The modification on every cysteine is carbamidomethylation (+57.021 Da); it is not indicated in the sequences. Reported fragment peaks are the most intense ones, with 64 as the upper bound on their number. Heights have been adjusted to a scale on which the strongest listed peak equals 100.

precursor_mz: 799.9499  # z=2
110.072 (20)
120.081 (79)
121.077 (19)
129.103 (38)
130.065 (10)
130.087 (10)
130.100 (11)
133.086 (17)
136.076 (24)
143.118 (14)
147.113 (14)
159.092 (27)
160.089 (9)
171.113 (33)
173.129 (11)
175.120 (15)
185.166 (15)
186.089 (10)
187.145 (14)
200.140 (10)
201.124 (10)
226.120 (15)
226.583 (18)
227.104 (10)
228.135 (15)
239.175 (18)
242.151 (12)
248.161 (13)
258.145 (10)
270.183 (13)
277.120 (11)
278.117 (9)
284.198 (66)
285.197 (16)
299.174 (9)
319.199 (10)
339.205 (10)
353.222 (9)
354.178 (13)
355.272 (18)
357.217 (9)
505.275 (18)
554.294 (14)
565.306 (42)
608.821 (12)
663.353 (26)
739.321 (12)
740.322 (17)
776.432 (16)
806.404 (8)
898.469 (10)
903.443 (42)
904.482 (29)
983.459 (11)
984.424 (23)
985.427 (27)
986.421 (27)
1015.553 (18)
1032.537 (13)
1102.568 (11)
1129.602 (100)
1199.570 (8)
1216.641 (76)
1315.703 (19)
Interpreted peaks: 129.103 is y1-H2O; 130.087 is y1-NH3; 143.118 is a2; 147.113 is y1; 159.092 is imm(W); 171.113 is b2; 173.129 is internal-IS-CO; 201.124 is internal-IS; 226.120 is internal-PQ; 242.151 is internal-QI; 248.161 is y2; 270.183 is internal-GLV; 284.198 is b3; 319.199 is y3; 354.178 is internal-PQQ; 357.217 is internal-GLVS; 505.275 is y4; 554.294 is internal-PQQIS; 565.306 is y10++; 608.821 is y11++; 663.353 is y6; 776.432 is y7; 904.482 is y8; 1032.537 is y9; 1129.602 is y10; 1216.641 is y11; 1315.703 is y12
Proposed peptides:
* IGLVSPQQISAWATK | 0.99
Chemical formula: C73H119N19O21
Mass error: +1.5 ppm
Bonds covered: 12 of 14
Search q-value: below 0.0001
Stretches of unproven order: I1-G2, S10-A11

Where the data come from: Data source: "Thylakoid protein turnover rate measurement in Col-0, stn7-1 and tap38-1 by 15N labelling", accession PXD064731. Sample from Arabidopsis thaliana. Sample details: strain: Col-0; genotype: wild type; treatment: 15N metabolic labelling. Enzyme: trypsin. Fragment spectra were generated by HCD and measured on Orbitrap Exploris 240.